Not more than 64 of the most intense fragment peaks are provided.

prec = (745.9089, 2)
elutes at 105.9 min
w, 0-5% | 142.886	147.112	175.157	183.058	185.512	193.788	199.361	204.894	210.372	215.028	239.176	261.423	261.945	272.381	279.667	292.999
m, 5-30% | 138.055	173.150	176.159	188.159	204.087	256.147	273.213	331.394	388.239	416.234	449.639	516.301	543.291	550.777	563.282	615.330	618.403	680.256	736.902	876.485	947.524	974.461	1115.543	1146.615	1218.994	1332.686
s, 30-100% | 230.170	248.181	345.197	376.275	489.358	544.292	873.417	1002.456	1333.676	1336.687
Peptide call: (+229.16)-DAQAEEEIK(+229.16)
Match probability: 99%
Formula: C58[13C]8H109N13[15N]2O23; Monoisotopic mass: 1489.8030 Da; Intensity explained: 67%; Backbone bonds with an ion: 7 of 8; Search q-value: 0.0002
Annotated peaks:
230.170	tag ion
345.197	b1
376.275	y1
388.239	a2
416.234	b2
489.358	y2
516.301	a3
544.292	b3
615.330	b4
618.403	y3
736.902	precursor-H2O++
873.417	b6
876.485	y5
947.524	y6
974.461	a7
1002.456	b7
1115.543	b8
1146.615	y8

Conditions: The biological material was derived from Homo sapiens. Experimental condition: material: lung tissue; clinical group: never-smoker lung adenocarcinoma without EGFR or ALK alteration; extract: tryptic peptides, high-pH reversed-phase fraction, global proteome; fraction: 24. Peptides were produced with trypsin as the protease. Note that the data were acquired on Q Exactive with HCD fragmentation.